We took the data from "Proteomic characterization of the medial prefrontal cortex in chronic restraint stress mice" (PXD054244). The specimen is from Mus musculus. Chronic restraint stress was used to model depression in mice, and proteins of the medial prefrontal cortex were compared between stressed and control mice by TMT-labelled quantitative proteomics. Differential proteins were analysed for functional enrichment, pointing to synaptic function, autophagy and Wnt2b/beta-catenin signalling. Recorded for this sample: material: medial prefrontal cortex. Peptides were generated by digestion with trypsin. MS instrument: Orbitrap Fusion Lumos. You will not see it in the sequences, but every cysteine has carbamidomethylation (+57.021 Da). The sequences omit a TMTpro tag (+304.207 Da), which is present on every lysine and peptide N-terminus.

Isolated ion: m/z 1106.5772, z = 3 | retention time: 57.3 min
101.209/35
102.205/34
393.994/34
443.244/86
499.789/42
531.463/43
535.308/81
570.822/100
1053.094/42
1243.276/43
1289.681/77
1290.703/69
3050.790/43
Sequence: SHIENIAAFLASQNEVPATPLEELTYR (tentative, 60%); or another sequence or form (tentative, 40%)
Peak annotations: 443.244 -> b5 2+, 499.789 -> b6 2+, 535.308 -> b7 2+, 570.822 -> b8 2+, 1289.681 -> y11